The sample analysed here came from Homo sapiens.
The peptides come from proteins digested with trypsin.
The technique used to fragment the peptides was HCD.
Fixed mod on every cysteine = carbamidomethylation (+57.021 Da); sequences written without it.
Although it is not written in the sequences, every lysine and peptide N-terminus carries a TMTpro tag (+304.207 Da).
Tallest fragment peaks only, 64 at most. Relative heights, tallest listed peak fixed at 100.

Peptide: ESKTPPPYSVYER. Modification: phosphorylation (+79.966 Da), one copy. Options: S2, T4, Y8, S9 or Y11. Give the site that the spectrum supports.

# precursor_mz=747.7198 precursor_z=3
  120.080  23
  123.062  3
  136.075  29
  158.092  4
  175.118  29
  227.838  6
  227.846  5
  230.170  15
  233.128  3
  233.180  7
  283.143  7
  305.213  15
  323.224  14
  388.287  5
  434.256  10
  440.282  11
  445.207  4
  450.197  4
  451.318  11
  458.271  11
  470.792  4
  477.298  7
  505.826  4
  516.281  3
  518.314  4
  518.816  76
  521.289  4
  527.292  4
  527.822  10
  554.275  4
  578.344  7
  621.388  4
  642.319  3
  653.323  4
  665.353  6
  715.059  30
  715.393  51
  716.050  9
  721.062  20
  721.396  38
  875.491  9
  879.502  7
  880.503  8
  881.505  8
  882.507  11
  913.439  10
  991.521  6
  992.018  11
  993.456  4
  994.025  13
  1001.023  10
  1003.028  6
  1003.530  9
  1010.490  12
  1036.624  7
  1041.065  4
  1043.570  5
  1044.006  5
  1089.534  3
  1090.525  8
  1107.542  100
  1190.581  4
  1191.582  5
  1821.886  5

b3++ at 477.298 and b2 at 521.289 will fit T4 but will not fit S2. A fit to y7 at 913.439, y8 at 1010.490 and y9 at 1107.542 is obtained with T4 and not with Y8. The site that agrees with y7 at 913.439, y8 at 1010.490 and y9 at 1107.542 is T4 and not S9. Modification site T4, peptide ESKT(ph)PPPYSVYER.

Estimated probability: 0.99
What each peak is: immonium Y at 136.08; y1-NH3 at 158.09; y1 at 175.12; cleaved tag at 305.21; b1 at 434.26; int. PPYS at 445.21; y3-NH3 at 450.20; b3++ at 477.30; b4-H3PO4++ at 518.82; b2 at 521.29; y9++ at 554.28; y5 at 653.32; precursor-H3PO4+++ at 715.06; precursor-H3PO4+++ isotope at 715.39; y7 at 913.44; y8-NH3 at 993.46; y8 at 1010.49; b4-H3PO4 at 1036.62; y9-H2O at 1089.53; y9-NH3 at 1090.53; y9 at 1107.54; y10-H3PO4 at 1190.58; y10-H3PO4 isotope at 1191.58